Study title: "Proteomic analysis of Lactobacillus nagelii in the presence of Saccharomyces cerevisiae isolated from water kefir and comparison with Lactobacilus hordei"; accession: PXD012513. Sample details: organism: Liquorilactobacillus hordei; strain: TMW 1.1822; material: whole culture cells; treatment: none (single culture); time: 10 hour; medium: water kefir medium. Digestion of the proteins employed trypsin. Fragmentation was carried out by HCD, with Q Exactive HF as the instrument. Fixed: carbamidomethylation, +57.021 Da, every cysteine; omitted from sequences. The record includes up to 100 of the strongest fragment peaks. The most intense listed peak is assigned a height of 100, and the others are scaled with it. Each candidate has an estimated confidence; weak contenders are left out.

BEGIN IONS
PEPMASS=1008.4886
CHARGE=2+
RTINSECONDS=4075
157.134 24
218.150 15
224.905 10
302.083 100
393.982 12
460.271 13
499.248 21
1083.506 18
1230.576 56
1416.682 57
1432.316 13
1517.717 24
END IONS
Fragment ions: {"218.150": "y2", "460.271": "y4", "1083.506": "y9", "1230.576": "y10", "1416.682": "y12", "1517.717": "y13", "499.248": "b5", "157.134": "a2"}
Best hit: ALENATSVFQNHDEELAK [90%]
PTMs: none
Chemical formula: C86H134N24O32
Calculated monoisotopic mass: 2014.9596 Da
Precursor mass error: +1.5 ppm
Protein's organism: Liquorilactobacillus hordei
Precursor neutral mass: 2014.963 Da